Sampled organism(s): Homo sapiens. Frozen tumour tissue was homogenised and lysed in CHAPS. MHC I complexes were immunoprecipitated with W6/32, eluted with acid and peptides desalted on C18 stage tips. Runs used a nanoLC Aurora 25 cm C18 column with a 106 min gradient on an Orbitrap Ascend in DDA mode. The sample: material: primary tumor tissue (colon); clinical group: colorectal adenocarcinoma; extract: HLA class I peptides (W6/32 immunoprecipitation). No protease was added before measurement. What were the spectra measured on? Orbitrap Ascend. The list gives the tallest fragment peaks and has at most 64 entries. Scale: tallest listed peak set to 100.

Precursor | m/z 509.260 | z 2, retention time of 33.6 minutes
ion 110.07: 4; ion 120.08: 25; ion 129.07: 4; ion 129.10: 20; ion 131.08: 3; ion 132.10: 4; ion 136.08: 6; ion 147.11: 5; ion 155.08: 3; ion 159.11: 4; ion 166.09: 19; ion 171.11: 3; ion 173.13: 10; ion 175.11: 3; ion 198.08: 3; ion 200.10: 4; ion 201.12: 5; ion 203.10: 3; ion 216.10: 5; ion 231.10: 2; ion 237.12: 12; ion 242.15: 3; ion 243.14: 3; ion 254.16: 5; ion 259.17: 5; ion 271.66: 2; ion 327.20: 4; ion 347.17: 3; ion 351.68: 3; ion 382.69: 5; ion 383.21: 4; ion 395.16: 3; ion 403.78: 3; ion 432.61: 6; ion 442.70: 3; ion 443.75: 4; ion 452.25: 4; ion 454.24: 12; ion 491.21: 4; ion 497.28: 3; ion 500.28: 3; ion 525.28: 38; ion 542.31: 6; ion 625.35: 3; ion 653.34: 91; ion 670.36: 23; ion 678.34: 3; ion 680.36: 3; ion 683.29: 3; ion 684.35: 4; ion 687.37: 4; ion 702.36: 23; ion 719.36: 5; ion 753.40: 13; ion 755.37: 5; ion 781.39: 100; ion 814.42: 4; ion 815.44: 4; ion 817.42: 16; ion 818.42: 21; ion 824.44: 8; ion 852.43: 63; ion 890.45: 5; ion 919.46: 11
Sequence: RPEAAQQAF, 0.99
Chemical formula: C44H68N14O14
Share of listed intensity explained: 59%
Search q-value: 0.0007
Protein: Homocysteine-responsive endoplasmic reticulum-resident ubiquitin-like domain member 1 protein (HERPUD1, Q15011)
Residues: 144-152
Protein's organism: Homo sapiens
Labelled peaks: 120.08 (imm. F); 166.09 (y1); 200.10 (internal AQ); 237.12 (y2); 254.16 (b2); 347.17 (y3-H2O); 382.69 (b7-NH3^2); 383.21 (b3); 454.24 (b4); 497.28 (a5); 525.28 (b5); 653.34 (b6); 753.40 (a7); 781.39 (b7); 824.44 (a8); 852.43 (b8)